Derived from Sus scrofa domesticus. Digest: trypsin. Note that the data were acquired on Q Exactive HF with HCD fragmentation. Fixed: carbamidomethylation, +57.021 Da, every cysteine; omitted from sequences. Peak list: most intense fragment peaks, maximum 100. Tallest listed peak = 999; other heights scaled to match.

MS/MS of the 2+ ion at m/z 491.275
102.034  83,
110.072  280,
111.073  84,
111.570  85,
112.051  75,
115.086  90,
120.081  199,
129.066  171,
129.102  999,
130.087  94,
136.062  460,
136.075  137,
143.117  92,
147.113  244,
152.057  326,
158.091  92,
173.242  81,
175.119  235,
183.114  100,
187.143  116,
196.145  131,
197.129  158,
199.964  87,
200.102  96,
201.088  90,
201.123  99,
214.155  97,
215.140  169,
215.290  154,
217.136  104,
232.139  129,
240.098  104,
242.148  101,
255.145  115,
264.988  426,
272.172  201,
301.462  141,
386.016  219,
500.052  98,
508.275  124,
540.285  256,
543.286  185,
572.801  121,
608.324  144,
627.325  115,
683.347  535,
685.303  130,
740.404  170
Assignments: y1 175.12, y2 272.17, y5 540.29, y6 627.33, y7 740.40, b2 242.15, y1-17 158.09, y2-17 255.15, a2 214.16
Peptide matches:
  QLLSPGNPR - almost certain, 99%
Modifications: none | Theoretical neutral mass: 980.5403 Da | Explained intensity: 16% | Residues the ladder does not order: Q1-L2, P5-N7